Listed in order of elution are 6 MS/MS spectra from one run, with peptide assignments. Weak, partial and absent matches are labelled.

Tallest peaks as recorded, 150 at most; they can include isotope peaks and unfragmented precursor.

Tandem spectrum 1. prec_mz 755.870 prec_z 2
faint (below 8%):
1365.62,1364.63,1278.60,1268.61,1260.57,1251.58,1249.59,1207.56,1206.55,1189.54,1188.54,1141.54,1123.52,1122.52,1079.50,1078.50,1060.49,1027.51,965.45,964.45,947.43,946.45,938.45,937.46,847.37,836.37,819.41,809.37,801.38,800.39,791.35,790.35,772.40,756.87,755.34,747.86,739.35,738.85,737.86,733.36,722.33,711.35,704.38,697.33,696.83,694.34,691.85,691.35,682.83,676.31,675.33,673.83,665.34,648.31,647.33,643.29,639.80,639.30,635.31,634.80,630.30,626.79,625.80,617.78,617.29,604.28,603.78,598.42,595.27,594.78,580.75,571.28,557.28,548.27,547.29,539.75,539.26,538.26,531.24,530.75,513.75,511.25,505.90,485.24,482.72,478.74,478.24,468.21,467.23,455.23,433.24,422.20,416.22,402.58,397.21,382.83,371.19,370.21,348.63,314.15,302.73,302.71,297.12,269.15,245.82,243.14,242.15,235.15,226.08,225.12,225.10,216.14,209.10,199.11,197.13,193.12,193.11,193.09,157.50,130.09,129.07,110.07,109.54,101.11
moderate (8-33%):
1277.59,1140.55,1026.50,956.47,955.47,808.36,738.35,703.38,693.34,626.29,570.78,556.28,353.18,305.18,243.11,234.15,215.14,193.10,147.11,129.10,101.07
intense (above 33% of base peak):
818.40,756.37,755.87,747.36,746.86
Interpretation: ELQNAHN[Deamidated]GVNQASK (confident)
Theoretical neutral mass: 1509.7172 Da
Matched intensity: 88%
Bond coverage: 12 of 13
Source protein: Suprabasin (SBSN, Q6UWP8)
Residues whose order the peaks leave open: G8-V9
Annotated peaks:
imm Q: 101.07
imm K: 101.11
imm H: 110.07
y1-H2O: 129.10
y1-NH3: 130.09
y1: 147.11
internal AH: 209.10
a2: 215.14
y2-H2O: 216.14
b2-H2O: 225.12
y2: 234.15
y2 iso1: 235.15
internal LQ: 242.15
internal QN: 243.11
b2: 243.14
y3: 305.18
internal QNA: 314.15
b3-H2O: 353.18
b3: 371.19
y4-NH3: 416.22
y4: 433.24
b4-H2O: 467.23
b4-NH3: 468.21
y9^2: 478.24
y9^2 iso1: 478.74
b4: 485.24
y10^2: 513.75
b10-H2O^2: 530.75
b10-H2O^2 iso1: 531.24
b5-H2O: 538.26
y5: 547.29
b5: 556.28
b5 iso1: 557.28
y11^2: 570.78
y11^2 iso1: 571.28
b11-H2O^2: 594.78
b11-NH3^2: 595.27
b11^2: 603.78
b11^2 iso1: 604.28
y12-H2O^2: 625.80
y12-NH3^2: 626.29
y12-NH3^2 iso1: 626.79
b12-H2O^2: 630.30
y12^2: 634.80
y12^2 iso1: 635.31
b12^2: 639.30
b12^2 iso1: 639.80
a6: 665.34
b6-H2O: 675.33
b6-NH3: 676.31
y13-NH3^2: 682.83
y13^2: 691.35
y13^2 iso1: 691.85
b6: 693.34
b6 iso1: 694.34
y7: 703.38
y7 iso1: 704.38
p-H2O^2: 746.86
p-H2O^2 iso1: 747.36
p-H2O^2 iso2: 747.86
p^2: 755.87
p^2 iso1: 756.37
p^2 iso2: 756.87
b7-H2O: 790.35
b7-H2O iso1: 791.35
y8-H2O: 800.39
y8-NH3: 801.38
b7: 808.36
b7 iso1: 809.37
y8: 818.40
y8 iso1: 819.41
b8-H2O: 847.37
y9-H2O: 937.46
b9-H2O: 946.45
b9-NH3: 947.43
y9: 955.47
y9 iso1: 956.47
b9: 964.45
b9 iso1: 965.45
y10: 1026.50
y10 iso1: 1027.51
b10-H2O: 1060.49
b10: 1078.50
b10 iso1: 1079.50
y11-NH3: 1123.52
y11: 1140.55
y11 iso1: 1141.54
b11-H2O: 1188.54
b11-H2O iso1: 1189.54
b11: 1206.55
a12: 1249.59
y12-NH3: 1251.58
b12-NH3: 1260.57
y12: 1268.61
b12: 1277.59
b12 iso1: 1278.60
b13: 1364.63

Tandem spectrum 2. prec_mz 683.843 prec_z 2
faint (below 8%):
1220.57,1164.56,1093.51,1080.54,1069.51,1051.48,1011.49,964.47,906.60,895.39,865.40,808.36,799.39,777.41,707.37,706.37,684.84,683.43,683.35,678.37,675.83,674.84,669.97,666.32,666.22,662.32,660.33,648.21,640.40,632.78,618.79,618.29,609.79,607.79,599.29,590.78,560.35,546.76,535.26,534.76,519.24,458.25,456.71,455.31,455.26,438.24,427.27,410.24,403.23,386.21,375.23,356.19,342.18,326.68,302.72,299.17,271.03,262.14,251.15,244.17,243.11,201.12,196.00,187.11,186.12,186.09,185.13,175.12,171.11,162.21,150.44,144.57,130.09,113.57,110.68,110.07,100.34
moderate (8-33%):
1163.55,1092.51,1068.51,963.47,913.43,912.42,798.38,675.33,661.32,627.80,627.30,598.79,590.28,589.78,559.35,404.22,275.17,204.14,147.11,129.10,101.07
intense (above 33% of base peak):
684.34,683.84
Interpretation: LGQGVNHAADQ[Deamidated]AGK (confident)
Theoretical neutral mass: 1365.6637 Da
Matched intensity: 86%
Bond coverage: 13 of 13
Source protein: Suprabasin (SBSN, Q6UWP8)
Residues whose order the peaks leave open: none
Annotated peaks:
imm Q: 101.07
imm H: 110.07
y1-H2O: 129.10
y1-NH3: 130.09
y1: 147.11
b2: 171.11
internal GQ: 186.09
y2-H2O: 186.12
y2-NH3: 187.11
y2: 204.14
internal GQG: 243.11
y3: 275.17
b3: 299.17
internal GQGV: 342.18
b4: 356.19
y4-H2O: 386.21
y4: 404.22
a5: 427.27
b5-NH3: 438.24
b5: 455.26
y9^2: 456.71
y5: 519.24
y11^2: 534.76
y11^2 iso1: 535.26
b11^2: 546.76
y12-H2O^2: 589.78
y6: 590.28
y12^2: 598.79
y12^2 iso1: 599.29
y13-H2O^2: 618.29
y13-NH3^2: 618.79
y13^2: 627.30
y13^2 iso1: 627.80
y7: 661.32
y7 iso1: 662.32
p-H2O^2: 674.84
p-NH3^2: 675.33
p-NH3^2 iso1: 675.83
a7: 678.37
p^2: 683.84
p^2 iso1: 684.34
p^2 iso2: 684.84
b7: 706.37
b7 iso1: 707.37
b8: 777.41
y8: 798.38
y8 iso1: 799.39
y9-NH3: 895.39
y9: 912.42
y9 iso1: 913.43
b10: 963.47
b10 iso1: 964.47
y10: 1011.49
y11-NH3: 1051.48
y11: 1068.51
y11 iso1: 1069.51
b11: 1092.51
b11 iso1: 1093.51
b12: 1163.55
b12 iso1: 1164.56
b13: 1220.57

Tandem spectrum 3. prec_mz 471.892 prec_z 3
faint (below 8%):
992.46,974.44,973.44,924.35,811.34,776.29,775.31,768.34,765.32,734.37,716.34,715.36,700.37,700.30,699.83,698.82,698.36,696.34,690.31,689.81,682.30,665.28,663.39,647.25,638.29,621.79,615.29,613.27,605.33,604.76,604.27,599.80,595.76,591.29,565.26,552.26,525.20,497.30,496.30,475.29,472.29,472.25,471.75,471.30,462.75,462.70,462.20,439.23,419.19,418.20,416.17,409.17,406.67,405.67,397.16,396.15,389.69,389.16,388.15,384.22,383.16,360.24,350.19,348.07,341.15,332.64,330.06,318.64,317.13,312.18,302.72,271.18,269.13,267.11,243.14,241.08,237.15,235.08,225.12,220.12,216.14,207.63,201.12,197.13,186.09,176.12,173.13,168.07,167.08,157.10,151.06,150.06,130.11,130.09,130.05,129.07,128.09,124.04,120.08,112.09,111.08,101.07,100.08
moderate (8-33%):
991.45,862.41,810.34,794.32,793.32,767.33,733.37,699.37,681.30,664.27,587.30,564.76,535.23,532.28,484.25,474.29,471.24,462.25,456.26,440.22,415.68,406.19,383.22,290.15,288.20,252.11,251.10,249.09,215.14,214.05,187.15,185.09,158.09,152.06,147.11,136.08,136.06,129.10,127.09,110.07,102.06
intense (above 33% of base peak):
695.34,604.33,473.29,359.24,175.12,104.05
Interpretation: [Carbamyl]-KNHEEEMNALR (confident)
Theoretical neutral mass: 1412.6467 Da
Matched intensity: 44%
Bond coverage: 10 of 10
Residues whose order the peaks leave open: none
Annotated peaks:
imm E: 102.06
imm M: 104.05
imm H: 110.07
imm H iso1: 111.08
imm R-NH3: 112.09
y1-NH3: 158.09
y1: 175.12
y1 iso1: 176.12
internal NA: 186.09
y4^2: 237.15
internal NH: 252.11
internal HE: 267.11
b2-NH3: 269.13
y2-NH3: 271.18
y2: 288.20
internal MNA: 317.13
b5-NH3^2: 332.64
b5^2: 341.15
y3: 359.24
y3 iso1: 360.24
internal HEE: 396.15
b6-NH3^2: 397.16
b6^2: 405.67
b3-NH3: 406.19
y4-NH3: 456.26
internal HEEE: 525.20
b4-NH3: 535.23
b4: 552.26
y9^2: 564.76
y9^2 iso1: 565.26
y5-NH3: 587.30
y5: 604.33
y5 iso1: 605.33
y10-NH3^2: 613.27
y10^2: 621.79
b5-NH3: 664.27
b5-NH3 iso1: 665.28
b5: 681.30
b5 iso1: 682.30
y6-H2O: 715.36
y6-NH3: 716.34
y6: 733.37
y6 iso1: 734.37
b6-NH3: 793.32
b6-NH3 iso1: 794.32
b6: 810.34
b6 iso1: 811.34
y7: 862.41
b7-NH3: 924.35
y8-H2O: 973.44
y8: 991.45
y8 iso1: 992.46

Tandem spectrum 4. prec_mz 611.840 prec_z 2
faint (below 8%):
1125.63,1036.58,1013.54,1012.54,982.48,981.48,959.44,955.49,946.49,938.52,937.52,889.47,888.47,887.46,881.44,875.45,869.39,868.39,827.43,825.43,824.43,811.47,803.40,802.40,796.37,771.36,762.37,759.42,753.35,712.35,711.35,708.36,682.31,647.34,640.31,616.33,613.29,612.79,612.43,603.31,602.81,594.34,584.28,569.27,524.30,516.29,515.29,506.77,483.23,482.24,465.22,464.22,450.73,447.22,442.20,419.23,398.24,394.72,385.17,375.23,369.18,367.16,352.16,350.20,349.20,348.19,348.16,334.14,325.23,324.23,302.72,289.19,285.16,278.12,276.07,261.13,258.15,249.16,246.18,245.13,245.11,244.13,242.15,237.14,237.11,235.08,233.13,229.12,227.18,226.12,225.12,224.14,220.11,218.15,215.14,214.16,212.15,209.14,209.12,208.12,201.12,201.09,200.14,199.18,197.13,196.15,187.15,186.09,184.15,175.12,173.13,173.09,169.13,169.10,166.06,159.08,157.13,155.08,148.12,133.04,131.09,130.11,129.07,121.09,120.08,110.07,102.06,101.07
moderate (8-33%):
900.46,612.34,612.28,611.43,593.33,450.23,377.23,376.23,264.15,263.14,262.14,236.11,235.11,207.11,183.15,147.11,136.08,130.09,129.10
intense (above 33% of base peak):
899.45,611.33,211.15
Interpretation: PLLPGQ[Deamidated]TPEAAK (confident)
Theoretical neutral mass: 1221.6605 Da
Matched intensity: 33%
Bond coverage: 9 of 11
Source protein: Protein NDRG2 (NDRG2, Q9UN36)
Residues whose order the peaks leave open: G5-Q6, P8-E9
Annotated peaks:
imm E: 102.06
y1-H2O: 129.10
y1-NH3: 130.09
y1-H2O iso1: 130.11
y1-NH3 iso1: 131.09
y1: 147.11
y1 iso1: 148.12
a2: 183.15
a2 iso1: 184.15
y2-H2O: 200.14
y2-NH3: 201.12
b2: 211.15
b2 iso1: 212.15
y2: 218.15
y3: 289.19
b3: 324.23
b3 iso1: 325.23
internal PEAA: 369.18
internal PGQ[Deamidated]T: 385.17
y9^2: 450.23
y9^2 iso1: 450.73
y10^2: 506.77
y5: 515.29
y5 iso1: 516.29
y6: 616.33
y8: 802.40
y8 iso1: 803.40
y9-H2O: 881.44
y9: 899.45
y9 iso1: 900.46
y10: 1012.54
y10 iso1: 1013.54
y11: 1125.63

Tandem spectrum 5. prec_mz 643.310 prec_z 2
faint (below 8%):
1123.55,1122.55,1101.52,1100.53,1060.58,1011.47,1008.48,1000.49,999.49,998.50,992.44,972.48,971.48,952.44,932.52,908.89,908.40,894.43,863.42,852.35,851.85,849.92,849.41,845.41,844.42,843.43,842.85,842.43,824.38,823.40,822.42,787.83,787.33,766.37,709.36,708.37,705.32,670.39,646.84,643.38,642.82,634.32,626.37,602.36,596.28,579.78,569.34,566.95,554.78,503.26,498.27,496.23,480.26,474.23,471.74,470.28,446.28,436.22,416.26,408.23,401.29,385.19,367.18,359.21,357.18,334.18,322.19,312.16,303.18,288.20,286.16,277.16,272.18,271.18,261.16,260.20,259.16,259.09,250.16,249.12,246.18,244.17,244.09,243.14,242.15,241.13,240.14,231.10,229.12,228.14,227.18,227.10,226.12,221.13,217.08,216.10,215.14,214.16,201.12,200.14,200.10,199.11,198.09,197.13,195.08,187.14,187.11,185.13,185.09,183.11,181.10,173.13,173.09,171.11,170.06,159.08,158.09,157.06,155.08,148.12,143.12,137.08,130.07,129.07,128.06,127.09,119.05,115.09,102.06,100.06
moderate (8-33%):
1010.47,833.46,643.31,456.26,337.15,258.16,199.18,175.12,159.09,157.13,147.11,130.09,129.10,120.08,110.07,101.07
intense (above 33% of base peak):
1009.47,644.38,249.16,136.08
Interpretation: YLGQ[Deamidated]DYEQLR (leaning) / YLGQDYEQ[Deamidated]LR (doubtful)
Localization is not certain.
Source protein: Calpain-1 catalytic subunit (CAPN1, P07384)
Annotated peaks (best match):
imm Q: 101.07
imm E: 102.06
imm Y: 136.08
imm Y iso1: 137.08
y1-NH3: 158.09
y1: 175.12
a2: 249.16
a2 iso1: 250.16
y2-NH3: 271.18
b2: 277.16
y2: 288.20
b3: 334.18
y3: 416.26
y8-H2O^2: 496.23
p^2: 643.31
y5: 708.37
y6: 823.40
y7: 952.44
y8-NH3: 992.44
y8: 1009.47
y8 iso1: 1010.47
y8 iso2: 1011.47
y9: 1122.55
y9 iso1: 1123.55

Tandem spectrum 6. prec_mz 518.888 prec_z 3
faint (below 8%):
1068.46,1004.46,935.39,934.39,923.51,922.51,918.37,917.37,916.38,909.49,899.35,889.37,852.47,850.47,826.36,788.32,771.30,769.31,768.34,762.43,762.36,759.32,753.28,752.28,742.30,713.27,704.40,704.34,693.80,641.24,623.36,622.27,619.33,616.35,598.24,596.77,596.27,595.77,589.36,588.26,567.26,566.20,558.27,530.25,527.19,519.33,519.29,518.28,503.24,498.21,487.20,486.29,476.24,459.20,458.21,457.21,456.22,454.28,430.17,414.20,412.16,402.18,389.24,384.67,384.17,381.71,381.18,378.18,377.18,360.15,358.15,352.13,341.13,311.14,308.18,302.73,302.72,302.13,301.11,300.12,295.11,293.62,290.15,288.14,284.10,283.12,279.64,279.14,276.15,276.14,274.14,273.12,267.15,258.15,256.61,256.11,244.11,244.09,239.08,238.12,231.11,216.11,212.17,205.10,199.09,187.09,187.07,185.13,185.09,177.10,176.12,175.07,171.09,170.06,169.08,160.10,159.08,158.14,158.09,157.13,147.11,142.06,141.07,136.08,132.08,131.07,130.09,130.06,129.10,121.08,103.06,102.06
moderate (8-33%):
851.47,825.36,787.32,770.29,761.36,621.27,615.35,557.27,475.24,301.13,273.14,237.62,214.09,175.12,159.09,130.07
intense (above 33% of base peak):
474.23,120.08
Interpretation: NWGEGWGFM[Oxidation]PSDR (confident)
Theoretical neutral mass: 1553.6358 Da
Matched intensity: 68%
Bond coverage: 10 of 12
Residues whose order the peaks leave open: N1-W2, G5-W6
Annotated peaks:
imm E: 102.06
imm F: 120.08
imm F iso1: 121.08
y1-NH3: 158.09
internal GE-CO: 159.08
imm W: 159.09
imm W iso1: 160.10
y1: 175.12
y1 iso1: 176.12
internal GF-CO: 177.10
internal PS: 185.09
internal GE: 187.07
internal GF: 205.10
internal WG-CO: 216.11
y4^2: 237.62
y4^2 iso1: 238.12
internal GEG: 244.09
internal WG: 244.11
y2-NH3: 273.12
a2: 273.14
a2 iso1: 274.14
y5-CH4SO^2: 279.14
y5-CH4SO^2 iso1: 279.64
b2-H2O: 283.12
b2-NH3: 284.10
y2: 290.15
internal FM[Oxidation]: 295.11
internal PSD: 300.12
b2: 301.13
b2 iso1: 302.13
y5^2: 311.14
b3-NH3: 341.13
internal GFM[Oxidation]: 352.13
b3: 358.15
y3-NH3: 360.15
y3: 377.18
y3 iso1: 378.18
internal WGEG: 430.17
y4-H2O: 456.22
y4-NH3: 457.21
y4-NH3 iso1: 458.21
a4: 459.20
y4: 474.23
y4 iso1: 475.24
y4 iso2: 476.24
b4: 487.20
b5-NH3: 527.19
y5-CH4SO: 557.27
y5-CH4SO iso1: 558.27
y5: 621.27
y5 iso1: 622.27
y6-CH4SO: 704.34
b6-NH3: 713.27
a7: 759.32
y7-CH4SO: 761.36
y7-CH4SO iso1: 762.36
y6: 768.34
b7-H2O: 769.31
b7-NH3: 770.29
b7-NH3 iso1: 771.30
b7: 787.32
b7 iso1: 788.32
y7: 825.36
y7 iso1: 826.36
b8-H2O: 916.38
b8-NH3: 917.37
b8-NH3 iso1: 918.37
b8: 934.39
b8 iso1: 935.39
y9-CH4SO: 1004.46
y9: 1068.46

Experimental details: The biological source of the sample is Homo sapiens. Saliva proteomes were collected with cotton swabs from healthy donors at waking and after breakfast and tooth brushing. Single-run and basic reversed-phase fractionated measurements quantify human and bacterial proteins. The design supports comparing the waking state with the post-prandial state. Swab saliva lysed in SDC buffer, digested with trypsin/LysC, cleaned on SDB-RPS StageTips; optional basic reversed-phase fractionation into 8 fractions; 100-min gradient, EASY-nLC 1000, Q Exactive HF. Experimental condition: material: saliva; clinical group: healthy. Digestion was done with trypsin. Fragmented using HCD.